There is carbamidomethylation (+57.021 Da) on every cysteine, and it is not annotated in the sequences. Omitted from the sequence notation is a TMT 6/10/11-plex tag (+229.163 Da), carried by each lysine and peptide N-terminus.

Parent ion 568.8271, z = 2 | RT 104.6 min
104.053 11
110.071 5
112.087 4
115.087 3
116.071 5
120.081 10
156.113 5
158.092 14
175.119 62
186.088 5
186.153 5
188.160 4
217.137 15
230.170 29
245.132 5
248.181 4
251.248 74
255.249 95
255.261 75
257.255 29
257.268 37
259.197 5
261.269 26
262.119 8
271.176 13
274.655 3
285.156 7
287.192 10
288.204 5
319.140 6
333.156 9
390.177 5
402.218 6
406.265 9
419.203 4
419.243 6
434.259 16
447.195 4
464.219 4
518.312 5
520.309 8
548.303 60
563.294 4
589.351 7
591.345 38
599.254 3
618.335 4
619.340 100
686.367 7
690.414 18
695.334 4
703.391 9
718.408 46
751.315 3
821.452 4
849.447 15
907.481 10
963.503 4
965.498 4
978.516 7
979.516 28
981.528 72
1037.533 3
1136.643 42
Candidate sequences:
1. GFNAVMLR | almost certain, 99%
PTMs: only the fixed ones | Monoisotopic mass: 1135.6375 Da | Precursor mass error: +1.9 ppm | Explained intensity: 50% | Cleavages seen: 7 of 7 | Stretches of unproven order: none
Matched peaks:
175.119: y1+
288.204: y2+
419.243: y3+
518.312: y4+
589.351: y5+
703.391: y6+
287.192: b1+
434.259: b2+
548.303: b3+
619.340: b4+
718.408: b5+
849.447: b6+
158.092: y1-NH3+
271.176: y2-NH3+
402.218: y3-NH3+
686.367: y6-NH3+
259.197: a1+
406.265: a2+
520.309: a3+
591.345: a4+
690.414: a5+
821.452: a6+
1136.643: precursor+
285.156: int(NAV)
333.156: int(FNA)
104.053: imm. M
112.087: imm. R-NH3
120.081: imm. F
230.170: intact tag

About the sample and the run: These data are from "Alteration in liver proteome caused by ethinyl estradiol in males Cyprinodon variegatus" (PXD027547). The sample is from Cyprinodon variegatus. Protease for the digest: trypsin. The instrument used was LTQ Orbitrap Elite.